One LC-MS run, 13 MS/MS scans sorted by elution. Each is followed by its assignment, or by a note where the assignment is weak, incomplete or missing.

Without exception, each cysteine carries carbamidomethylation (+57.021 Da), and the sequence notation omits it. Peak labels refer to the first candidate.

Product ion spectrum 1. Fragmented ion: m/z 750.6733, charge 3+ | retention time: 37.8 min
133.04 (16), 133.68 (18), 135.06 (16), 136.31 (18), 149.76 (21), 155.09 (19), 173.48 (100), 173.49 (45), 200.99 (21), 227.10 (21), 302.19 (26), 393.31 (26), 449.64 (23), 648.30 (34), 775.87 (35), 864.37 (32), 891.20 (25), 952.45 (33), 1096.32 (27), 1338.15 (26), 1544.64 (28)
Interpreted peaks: 648.30 y6; 864.37 y8; 952.45 y17++
Suggested sequence: SSGDPEQIKEDSLSEESADAR (prob. 60%); alternatively none of these (prob. 40%)
Measured neutral mass: 2248.998 Da

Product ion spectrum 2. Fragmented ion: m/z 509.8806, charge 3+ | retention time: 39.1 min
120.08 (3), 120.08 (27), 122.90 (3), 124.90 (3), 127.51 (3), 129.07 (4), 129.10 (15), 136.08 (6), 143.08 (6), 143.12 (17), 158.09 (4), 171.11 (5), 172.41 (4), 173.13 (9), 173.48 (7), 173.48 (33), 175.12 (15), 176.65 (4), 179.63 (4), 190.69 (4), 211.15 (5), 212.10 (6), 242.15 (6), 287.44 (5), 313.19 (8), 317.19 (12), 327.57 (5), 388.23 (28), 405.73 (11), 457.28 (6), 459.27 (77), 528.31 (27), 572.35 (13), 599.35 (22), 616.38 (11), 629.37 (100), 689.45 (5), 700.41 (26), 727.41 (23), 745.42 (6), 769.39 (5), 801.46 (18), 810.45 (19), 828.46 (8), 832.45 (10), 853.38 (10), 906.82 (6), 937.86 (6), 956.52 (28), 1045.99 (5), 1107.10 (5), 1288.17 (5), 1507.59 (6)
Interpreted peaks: no assignments
Suggested sequence: not identified
Measured neutral mass: 1526.620 Da

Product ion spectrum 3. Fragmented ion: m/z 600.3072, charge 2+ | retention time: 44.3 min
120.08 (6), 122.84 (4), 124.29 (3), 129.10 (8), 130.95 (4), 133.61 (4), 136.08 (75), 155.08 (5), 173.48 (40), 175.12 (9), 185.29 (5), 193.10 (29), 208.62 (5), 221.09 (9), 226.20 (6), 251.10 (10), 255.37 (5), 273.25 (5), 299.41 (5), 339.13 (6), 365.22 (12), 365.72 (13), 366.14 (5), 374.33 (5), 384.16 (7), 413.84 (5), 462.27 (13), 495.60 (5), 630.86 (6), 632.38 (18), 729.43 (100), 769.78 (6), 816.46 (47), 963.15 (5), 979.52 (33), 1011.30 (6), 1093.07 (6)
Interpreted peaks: 175.12 y1; 462.27 y4; 632.38 y6; 729.43 y7; 365.22 y7++; 816.46 y8; 979.52 y9; 221.09 b2; 384.16 b3; 366.14 b3-H2O; 193.10 a2; 155.08 internal PG; 251.10 internal YS; 136.08 Y immonium
Suggested sequence: GYYSPGIVSTR (prob. 99%)
Intensity explained: 70% | Cleavages seen: 6 of 10 | From protein: General transcription factor 3C polypeptide 1 (GTF3C1, Q12789) | Measured neutral mass: 1198.600 Da

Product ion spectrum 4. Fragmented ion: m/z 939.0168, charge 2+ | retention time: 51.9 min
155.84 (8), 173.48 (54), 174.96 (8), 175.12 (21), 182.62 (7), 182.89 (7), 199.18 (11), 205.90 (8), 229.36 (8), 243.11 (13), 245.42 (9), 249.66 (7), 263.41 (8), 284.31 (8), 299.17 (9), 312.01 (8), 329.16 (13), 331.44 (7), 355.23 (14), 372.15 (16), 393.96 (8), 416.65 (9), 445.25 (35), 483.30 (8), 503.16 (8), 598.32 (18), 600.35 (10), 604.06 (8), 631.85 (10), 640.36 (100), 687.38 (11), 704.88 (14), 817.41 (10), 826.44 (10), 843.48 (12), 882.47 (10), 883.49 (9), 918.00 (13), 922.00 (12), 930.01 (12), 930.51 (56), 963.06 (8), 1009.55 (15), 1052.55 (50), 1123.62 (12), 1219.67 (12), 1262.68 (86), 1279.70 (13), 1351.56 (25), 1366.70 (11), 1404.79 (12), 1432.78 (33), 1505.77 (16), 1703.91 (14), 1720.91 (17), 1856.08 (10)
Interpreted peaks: 175.12 y1; 445.25 y4; 687.38 y6; 843.48 y7; 1279.70 y11; 640.36 y11++; 704.88 y12++; 882.47 y15++; 355.23 b3; 598.32 b5; 1432.78 b12; 329.16 y3-NH3; 826.44 y7-NH3; 1052.55 y9-NH3; 1262.68 y11-NH3; 631.85 y11-NH3++; 1505.77 y13-NH3; 817.41 y14-NH3++; 199.18 a2; 1404.79 a12; 930.01 precursor-H2O++; 930.51 precursor-NH3++; 243.11 internal QN; 372.15 internal QNE
Suggested sequence: ILQNEPLPERLEVNGR (prob. 99%)
Intensity explained: 62% | Cleavages seen: 8 of 15 | From protein: Double-stranded RNA-binding protein Staufen homolog 1 (STAU1, O95793) | Measured neutral mass: 1876.019 Da

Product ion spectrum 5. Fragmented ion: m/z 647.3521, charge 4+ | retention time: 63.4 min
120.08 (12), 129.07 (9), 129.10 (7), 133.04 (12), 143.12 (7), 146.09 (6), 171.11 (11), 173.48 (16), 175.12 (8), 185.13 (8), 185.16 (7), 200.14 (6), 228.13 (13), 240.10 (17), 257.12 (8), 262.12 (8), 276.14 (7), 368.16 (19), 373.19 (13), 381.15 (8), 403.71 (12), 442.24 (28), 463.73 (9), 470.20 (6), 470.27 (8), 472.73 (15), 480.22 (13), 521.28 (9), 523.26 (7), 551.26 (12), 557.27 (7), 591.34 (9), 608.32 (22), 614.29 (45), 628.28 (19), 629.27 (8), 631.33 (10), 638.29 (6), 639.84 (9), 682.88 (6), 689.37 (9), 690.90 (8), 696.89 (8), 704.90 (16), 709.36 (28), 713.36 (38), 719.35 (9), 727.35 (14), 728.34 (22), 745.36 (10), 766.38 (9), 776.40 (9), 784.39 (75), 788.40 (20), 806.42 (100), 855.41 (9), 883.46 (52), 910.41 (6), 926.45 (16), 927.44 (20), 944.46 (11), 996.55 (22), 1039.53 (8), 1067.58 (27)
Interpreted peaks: 175.12 y1; 521.28 y4; 608.32 y5; 709.36 y6; 806.42 y7; 403.71 y7++; 185.13 b2; 470.27 b4; 591.34 b10++; 704.90 b12++; 689.37 b18+++; 788.40 y7-H2O; 639.84 b11-NH3++; 120.08 F immonium; 133.04 C(cam) immonium
Suggested sequence: IAERVKQENLNLVCIPTSFQAR (prob. 90%)
Intensity explained: 28% | Cleavages seen: 9 of 21 | From protein: Ribose-5-phosphate isomerase (RPIA, P49247) | Measured neutral mass: 2585.379 Da

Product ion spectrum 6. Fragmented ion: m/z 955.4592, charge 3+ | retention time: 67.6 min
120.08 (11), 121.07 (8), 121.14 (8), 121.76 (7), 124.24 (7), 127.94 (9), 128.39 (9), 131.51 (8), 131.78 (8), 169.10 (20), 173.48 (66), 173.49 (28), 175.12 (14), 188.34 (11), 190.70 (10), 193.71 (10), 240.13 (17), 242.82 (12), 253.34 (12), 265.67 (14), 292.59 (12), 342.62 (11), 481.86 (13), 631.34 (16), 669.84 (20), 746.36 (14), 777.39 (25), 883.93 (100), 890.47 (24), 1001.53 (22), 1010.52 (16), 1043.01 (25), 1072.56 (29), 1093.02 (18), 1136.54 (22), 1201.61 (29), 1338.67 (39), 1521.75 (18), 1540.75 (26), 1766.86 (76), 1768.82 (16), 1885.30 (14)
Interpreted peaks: 175.12 y1; 631.34 y5; 746.36 y6; 1001.53 y9; 1072.56 y10; 1201.61 y11; 1338.67 y12; 669.84 y12++; 1540.75 y14; 1766.86 y16; 883.93 y16++; 1093.02 y20++; 1136.54 y21++; 169.10 b2-H2O; 240.13 b3-H2O; 120.08 F immonium
Suggested sequence: VSASFTSTAM[Oxidation]VPETTHEAAAIDEDVLR (prob. 90%)
Intensity explained: 54% | Cleavages seen: 11 of 26 | From protein: RING-type E3 ubiquitin-protein ligase PPIL2 (PPIL2, Q13356) | Measured neutral mass: 2863.356 Da

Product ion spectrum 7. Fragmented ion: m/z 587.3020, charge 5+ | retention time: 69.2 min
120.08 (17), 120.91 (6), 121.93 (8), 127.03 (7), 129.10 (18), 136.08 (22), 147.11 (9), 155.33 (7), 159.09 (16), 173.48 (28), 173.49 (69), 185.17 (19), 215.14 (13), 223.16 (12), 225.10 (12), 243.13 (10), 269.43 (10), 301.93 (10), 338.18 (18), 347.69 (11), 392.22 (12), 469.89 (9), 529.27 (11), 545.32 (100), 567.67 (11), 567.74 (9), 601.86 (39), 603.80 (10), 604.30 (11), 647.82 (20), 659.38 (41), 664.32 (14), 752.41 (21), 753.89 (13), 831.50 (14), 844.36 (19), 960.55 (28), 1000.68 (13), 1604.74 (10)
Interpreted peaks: 147.11 y1; 392.22 y4; 529.27 y5; 664.32 y11++; 338.18 b3; 647.82 b11++; 753.89 b13++; 129.10 y1-H2O; 120.08 F immonium; 136.08 Y immonium
Suggested sequence: LSHILEMDHFALVVHEQIQYHSTGK (prob. 90%)
Intensity explained: 21% | Cleavages seen: 7 of 24 | From protein: Cystathionine beta-synthase (CBS, P35520) | Measured neutral mass: 2931.474 Da

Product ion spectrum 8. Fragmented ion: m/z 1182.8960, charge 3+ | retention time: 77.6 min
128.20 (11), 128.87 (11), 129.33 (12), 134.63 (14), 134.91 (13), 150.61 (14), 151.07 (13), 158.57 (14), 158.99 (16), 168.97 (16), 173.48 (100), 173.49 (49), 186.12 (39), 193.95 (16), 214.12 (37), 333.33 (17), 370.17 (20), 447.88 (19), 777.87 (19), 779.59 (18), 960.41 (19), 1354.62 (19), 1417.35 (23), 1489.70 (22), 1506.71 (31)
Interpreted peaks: no assignments
Suggested sequence: none found
Measured neutral mass: 3545.666 Da

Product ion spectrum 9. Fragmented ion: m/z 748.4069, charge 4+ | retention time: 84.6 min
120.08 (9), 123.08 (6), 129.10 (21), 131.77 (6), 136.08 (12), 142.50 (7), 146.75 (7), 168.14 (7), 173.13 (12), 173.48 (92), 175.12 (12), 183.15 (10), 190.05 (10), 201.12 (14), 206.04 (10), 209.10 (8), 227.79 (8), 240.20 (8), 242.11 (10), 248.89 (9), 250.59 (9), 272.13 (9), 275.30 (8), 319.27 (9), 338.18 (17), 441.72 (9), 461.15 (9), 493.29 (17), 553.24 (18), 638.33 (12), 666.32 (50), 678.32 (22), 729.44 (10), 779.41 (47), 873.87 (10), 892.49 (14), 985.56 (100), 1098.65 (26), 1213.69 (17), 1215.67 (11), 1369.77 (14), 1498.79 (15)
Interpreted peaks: 175.12 y1; 985.56 y8; 493.29 y8++; 1098.65 y9; 1213.69 y10; 1369.77 y12; 209.10 b2; 553.24 b5; 666.32 b6; 779.41 b7; 892.49 b8; 638.33 a6; 173.13 internal SI-CO; 201.12 internal SI; 272.13 internal GVD
Suggested sequence: AHETNLLIATSIVEEGVDIPKCNLVVR (prob. 90%)
Intensity explained: 51% | Cleavages seen: 10 of 26 | From protein: Endoribonuclease Dicer (DICER1, Q9UPY3) | Measured neutral mass: 2989.598 Da

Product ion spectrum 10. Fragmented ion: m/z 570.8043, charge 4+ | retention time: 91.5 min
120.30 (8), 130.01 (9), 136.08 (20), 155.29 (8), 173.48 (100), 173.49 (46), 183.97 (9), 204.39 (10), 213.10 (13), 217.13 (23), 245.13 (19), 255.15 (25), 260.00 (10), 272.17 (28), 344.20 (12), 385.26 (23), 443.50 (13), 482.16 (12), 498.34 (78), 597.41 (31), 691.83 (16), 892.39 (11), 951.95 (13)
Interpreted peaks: 272.17 y2; 385.26 y3; 498.34 y4; 597.41 y5; 255.15 y2-NH3; 344.20 internal PFV; 136.08 Y immonium
Suggested sequence: ETPFVFKLEDYQDAVIIPR (prob. 60%); alternatively none of these (prob. 40%)
Measured neutral mass: 2279.188 Da

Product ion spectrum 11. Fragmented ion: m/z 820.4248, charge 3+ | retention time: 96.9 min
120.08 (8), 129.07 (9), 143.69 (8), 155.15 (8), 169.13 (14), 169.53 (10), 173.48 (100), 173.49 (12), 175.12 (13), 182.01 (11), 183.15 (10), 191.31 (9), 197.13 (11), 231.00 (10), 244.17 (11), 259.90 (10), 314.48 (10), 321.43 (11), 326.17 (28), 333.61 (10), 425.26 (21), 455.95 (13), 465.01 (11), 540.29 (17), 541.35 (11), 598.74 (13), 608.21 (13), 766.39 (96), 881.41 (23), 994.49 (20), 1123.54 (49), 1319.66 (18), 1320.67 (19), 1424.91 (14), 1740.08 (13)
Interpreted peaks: 175.12 y1; 425.26 y3; 540.29 y4; 766.39 y6; 881.41 y7; 994.49 y8; 1123.54 y9; 1319.66 y11; 326.17 internal PVE; 1320.67 y11 M+1
Suggested sequence: WSIDQLAVINPVEIDPEDIHR (prob. 90%)
Intensity explained: 46% | Cleavages seen: 8 of 20 | From protein: Protein aurora borealis (BORA, Q6PGQ7) | Measured neutral mass: 2458.253 Da

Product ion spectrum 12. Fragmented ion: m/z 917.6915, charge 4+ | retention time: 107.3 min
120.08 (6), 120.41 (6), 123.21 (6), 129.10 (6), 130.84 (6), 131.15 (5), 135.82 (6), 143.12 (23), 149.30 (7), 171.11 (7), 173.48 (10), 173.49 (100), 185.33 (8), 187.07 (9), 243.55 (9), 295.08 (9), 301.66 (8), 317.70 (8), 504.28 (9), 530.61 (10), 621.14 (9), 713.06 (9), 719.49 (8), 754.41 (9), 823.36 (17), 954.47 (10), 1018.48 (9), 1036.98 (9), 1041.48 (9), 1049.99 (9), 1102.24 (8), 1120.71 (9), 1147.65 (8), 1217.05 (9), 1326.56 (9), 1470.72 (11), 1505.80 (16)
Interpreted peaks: 504.28 y4; 823.36 y7; 1049.99 y17++; 171.11 b2; 1470.72 b13; 1041.48 y17-NH3++; 143.12 a2; 120.08 F immonium
Suggested sequence: AVSPELFHVIDDFVQFQLEKNEMQGM[Oxidation]DSELR (prob. 60%); alternatively none of these (prob. 40%)
Measured neutral mass: 3666.737 Da

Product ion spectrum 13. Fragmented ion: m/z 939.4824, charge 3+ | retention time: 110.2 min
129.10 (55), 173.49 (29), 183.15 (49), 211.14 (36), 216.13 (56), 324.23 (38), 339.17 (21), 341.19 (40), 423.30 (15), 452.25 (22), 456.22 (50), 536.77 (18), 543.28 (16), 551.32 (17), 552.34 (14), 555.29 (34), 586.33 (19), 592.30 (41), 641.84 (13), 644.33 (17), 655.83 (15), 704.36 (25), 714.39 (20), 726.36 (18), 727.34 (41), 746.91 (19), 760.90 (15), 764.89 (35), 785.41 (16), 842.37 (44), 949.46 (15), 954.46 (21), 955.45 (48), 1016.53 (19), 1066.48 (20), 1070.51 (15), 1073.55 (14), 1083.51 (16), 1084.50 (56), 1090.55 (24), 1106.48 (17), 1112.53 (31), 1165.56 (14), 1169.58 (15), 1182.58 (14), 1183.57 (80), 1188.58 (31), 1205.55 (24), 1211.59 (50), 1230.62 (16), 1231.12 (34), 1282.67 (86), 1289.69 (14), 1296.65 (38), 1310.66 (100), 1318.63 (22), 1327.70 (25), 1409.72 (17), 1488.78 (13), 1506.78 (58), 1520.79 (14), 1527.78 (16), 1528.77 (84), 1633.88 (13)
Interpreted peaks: 456.22 y7++; 704.36 y12++; 1506.78 y13; 1016.53 y18++; 452.25 b5; 785.41 b8; 1310.66 b13; 655.83 b13++; 1409.72 b14; 129.10 y1-H2O; 1488.78 y13-H2O; 1327.70 y24-H2O++; 1282.67 a13
Suggested sequence: GSPIPYGLGHHPPVTIGQPQNQHQEK (prob. 45%); alternatively EFGAGPLFNQILPLLMSPTLEDQER picked at isotope +1 (prob. 10%); alternatively none of these (prob. 45%)
Measured neutral mass: 2815.425 Da

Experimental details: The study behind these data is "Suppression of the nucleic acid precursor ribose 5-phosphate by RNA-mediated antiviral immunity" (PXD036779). The specimen is from Homo sapiens. Experimental condition: strain: HEK293 (PKR suppressed); material: cells; time: 48 h after transfection; extract: GFP-Trap pull-down, tryptic digest. The peptides result from digestion with trypsin. MS used: Orbitrap Fusion.